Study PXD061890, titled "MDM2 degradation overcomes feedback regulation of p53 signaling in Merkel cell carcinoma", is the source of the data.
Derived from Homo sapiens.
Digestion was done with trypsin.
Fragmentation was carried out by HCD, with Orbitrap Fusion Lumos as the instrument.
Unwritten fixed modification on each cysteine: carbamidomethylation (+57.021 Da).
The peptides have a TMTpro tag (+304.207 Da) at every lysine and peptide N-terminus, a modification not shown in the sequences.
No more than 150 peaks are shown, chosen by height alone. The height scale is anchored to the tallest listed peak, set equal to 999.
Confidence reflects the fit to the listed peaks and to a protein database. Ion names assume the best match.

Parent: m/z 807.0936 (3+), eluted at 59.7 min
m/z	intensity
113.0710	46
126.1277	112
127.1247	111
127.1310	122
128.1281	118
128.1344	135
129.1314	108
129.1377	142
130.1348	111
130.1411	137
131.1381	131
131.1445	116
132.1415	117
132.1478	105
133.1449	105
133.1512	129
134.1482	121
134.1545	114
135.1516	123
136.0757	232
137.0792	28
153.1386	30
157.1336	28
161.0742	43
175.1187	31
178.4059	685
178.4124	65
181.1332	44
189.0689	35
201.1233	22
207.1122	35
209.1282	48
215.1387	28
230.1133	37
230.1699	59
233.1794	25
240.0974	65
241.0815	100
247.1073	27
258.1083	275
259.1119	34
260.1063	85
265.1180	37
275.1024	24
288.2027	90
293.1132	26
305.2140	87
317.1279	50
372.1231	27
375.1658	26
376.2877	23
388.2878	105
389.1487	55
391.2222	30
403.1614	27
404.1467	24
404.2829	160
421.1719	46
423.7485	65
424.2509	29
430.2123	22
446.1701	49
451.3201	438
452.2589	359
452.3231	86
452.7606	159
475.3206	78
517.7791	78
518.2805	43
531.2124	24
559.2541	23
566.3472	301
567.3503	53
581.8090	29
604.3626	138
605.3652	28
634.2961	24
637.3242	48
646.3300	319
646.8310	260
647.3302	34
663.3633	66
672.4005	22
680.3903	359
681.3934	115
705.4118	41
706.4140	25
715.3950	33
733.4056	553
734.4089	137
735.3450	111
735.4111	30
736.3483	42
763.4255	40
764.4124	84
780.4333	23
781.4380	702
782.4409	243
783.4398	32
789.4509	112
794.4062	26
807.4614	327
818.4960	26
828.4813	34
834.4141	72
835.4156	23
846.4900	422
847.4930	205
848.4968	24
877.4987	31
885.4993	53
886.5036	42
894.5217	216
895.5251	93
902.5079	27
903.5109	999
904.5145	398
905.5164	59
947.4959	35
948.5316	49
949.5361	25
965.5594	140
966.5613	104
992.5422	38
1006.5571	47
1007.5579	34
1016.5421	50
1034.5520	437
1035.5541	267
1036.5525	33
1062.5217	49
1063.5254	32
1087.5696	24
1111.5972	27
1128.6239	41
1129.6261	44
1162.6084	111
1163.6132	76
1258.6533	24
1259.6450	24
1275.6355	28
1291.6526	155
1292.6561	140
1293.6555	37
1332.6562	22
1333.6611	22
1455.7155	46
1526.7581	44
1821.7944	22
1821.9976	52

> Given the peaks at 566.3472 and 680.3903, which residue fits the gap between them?
The spacing of 114.0431 matches asparagine (N), whose residue mass is 114.0429.

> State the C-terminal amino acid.
K, that is, lysine.

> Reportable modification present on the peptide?
No reportable modification.

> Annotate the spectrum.
y1 = 451.32, y2 = 566.35, y3 = 680.39, y4 = 781.44, y4 2+ = 391.22, y5 = 894.52, y6 = 965.56, y7 = 1128.62, b1 = 404.28, b2 = 475.32, b3 = 604.36, b4 = 733.41, b5 = 846.49, b6 = 903.51, b7 = 1034.55, b8 = 1162.61, b9 = 1291.65, y3-NH3 = 663.36, y4-H2O = 763.43, y4-NH3 = 764.41, y5-NH3 = 877.50, y6-NH3 = 948.53, y7-NH3 = 1111.60, b4-H2O = 715.40, b5-H2O = 828.48, b6-H2O = 885.50, b7-H2O = 1016.54, a1 = 376.29, a4 = 705.41, a5 = 818.50, a7 = 1006.56, GM-CO internal = 161.07, GM internal = 189.07, IT internal = 215.14, QE-CO internal = 230.11, QE-H2O internal = 240.10, QE internal = 258.11, MQ internal = 260.11, EY-CO internal = 265.12, EY-H2O internal = 275.10, EY internal = 293.11, GMQ internal = 317.13, MQE internal = 389.15, QEY-H2O internal = 403.16, QEY internal = 421.17, LGMQ internal = 430.21, GMQE internal = 446.17, imm(Y) = 136.08, cleaved tag = 305.21, tag reporter = 126.13, tag reporter = 127.12, tag reporter = 127.13, tag reporter = 128.13, tag reporter = 128.13, tag reporter = 129.13, tag reporter = 129.14, tag reporter = 130.13, tag reporter = 130.14, tag reporter = 131.14, tag reporter = 131.14, tag reporter = 132.14, tag reporter = 132.15, tag reporter = 133.14, tag reporter = 133.15, tag reporter = 134.15, tag reporter = 134.15, tag reporter = 135.15, imm(Y) 13C = 137.08, QE internal 13C = 259.11, y1 13C = 452.32, y2 13C = 567.35, b3 13C = 605.37, y3 13C = 681.39, a4 13C = 706.41, b4 13C = 734.41, b4 13C2 = 735.41, y4 13C = 782.44, y4 13C2 = 783.44, b5 13C = 847.49, b5 13C2 = 848.50, b6-H2O 13C = 886.50, y5 13C = 895.53, b6 13C = 904.51, b6 13C2 = 905.52, y6-NH3 13C = 949.54, y6 13C = 966.56, a7 13C = 1007.56, b7 13C = 1035.55, b7 13C2 = 1036.55, y7 13C = 1129.63, b8 13C = 1163.61, b9 13C = 1292.66, b9 13C2 = 1293.66

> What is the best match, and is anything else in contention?
VAEELGMQEYAITNDK - secure

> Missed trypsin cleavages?
None present.